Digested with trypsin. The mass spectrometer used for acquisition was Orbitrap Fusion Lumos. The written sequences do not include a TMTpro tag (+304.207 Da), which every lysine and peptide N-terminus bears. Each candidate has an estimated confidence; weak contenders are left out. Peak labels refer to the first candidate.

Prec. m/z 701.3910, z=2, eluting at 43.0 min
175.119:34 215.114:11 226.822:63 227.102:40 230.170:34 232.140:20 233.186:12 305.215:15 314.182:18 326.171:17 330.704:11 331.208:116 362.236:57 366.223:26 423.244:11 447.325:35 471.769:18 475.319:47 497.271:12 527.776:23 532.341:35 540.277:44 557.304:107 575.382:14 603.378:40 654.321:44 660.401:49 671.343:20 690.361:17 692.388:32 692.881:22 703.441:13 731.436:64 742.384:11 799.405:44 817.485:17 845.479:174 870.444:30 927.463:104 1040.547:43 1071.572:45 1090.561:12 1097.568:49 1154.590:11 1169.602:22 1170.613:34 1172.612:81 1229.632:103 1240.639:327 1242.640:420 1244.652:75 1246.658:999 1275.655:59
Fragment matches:
y1+ 175.119
y2-NH3+ 215.114
y2+ 232.140
tag ion 305.215
y3-NH3+ 314.182
internal PEV 326.171
y3+ 331.208
b1+ 362.236
a2+ 447.325
b2+ 475.319
b3+ 532.341
y5-NH3+ 540.277
y5+ 557.304
a4+ 575.382
b4+ 603.378
y6-NH3+ 654.321
b5+ 660.401
y6+ 671.343
prec-H2O++ 692.388
prec-NH3++ 692.881
a6+ 703.441
b6+ 731.436
y7+ 742.384
y8+ 799.405
a7+ 817.485
b7+ 845.479
y9+ 870.444
y10+ 927.463
y11+ 1040.547
b9+ 1071.572
Best candidate: GLGAGANPEVGR
Posterior probability: 99%
Modified residues: only the fixed ones; Monoisotopic mass: 1400.7697 Da; Precursor error: -1.6 ppm; Cleavages seen: 10 of 11